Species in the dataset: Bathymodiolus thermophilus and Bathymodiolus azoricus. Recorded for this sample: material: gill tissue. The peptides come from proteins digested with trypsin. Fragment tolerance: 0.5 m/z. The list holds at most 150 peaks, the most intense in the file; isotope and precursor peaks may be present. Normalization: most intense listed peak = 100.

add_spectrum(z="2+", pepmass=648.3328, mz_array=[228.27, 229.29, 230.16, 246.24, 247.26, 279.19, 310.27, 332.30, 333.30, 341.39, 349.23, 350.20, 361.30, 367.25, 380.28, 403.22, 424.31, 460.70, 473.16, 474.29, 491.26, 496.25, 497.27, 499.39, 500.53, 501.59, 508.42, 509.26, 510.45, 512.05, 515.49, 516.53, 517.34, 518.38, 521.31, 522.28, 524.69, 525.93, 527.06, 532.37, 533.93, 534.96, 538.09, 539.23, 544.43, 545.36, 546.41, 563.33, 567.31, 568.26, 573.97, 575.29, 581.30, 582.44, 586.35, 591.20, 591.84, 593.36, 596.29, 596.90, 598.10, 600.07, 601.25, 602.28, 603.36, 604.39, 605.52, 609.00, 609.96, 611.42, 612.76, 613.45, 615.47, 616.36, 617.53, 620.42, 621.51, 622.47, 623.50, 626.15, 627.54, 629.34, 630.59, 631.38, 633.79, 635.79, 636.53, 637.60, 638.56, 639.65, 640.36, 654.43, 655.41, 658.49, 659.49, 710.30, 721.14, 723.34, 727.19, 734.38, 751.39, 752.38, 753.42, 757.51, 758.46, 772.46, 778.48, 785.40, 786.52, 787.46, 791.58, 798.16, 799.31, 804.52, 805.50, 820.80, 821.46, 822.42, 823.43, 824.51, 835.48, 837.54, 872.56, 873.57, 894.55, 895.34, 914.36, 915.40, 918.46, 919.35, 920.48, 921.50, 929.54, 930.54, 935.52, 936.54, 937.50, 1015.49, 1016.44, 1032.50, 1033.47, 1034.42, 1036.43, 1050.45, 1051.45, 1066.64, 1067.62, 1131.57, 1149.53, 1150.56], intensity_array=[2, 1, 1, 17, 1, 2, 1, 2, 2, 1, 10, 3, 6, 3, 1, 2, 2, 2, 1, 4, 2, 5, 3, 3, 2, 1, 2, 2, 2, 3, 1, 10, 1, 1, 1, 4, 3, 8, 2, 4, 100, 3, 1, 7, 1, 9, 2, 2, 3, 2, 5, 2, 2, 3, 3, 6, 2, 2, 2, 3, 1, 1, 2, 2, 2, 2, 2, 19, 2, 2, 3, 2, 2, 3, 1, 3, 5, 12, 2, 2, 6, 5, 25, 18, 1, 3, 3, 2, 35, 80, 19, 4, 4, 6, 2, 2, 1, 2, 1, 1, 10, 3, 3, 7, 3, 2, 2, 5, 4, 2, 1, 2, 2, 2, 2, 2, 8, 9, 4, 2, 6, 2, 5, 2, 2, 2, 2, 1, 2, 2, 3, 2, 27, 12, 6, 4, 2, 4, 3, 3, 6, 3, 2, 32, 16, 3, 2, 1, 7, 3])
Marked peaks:
533.93 → y10^2
639.65 → precursor-H2O^2
1050.45 → b10
929.54 → y9
246.24 → y2
1051.45 → b10 13C
930.54 → y9 13C
349.23 → b3-H2O
751.39 → b7
822.42 → b8
545.36 → y5
539.23 → b5
1149.53 → b11
757.51 → y7
658.49 → y6
361.30 → y3
935.52 → b9
1033.47 → b10-NH3
872.56 → y8
522.28 → b5-NH3
474.29 → y4
823.43 → b8 13C
936.54 → b9 13C
367.25 → b3
1066.64 → y10
1150.56 → b11 13C
752.38 → b7 13C
1034.42 → b10-NH3 13C
1032.50 → b10-H2O
758.46 → y7 13C
873.57 → y8 13C
424.31 → b4
546.41 → y5 13C
659.49 → y6 13C
1067.62 → y10 13C
First choice: NDHGDVIALDVK, 0.99
Modifications: none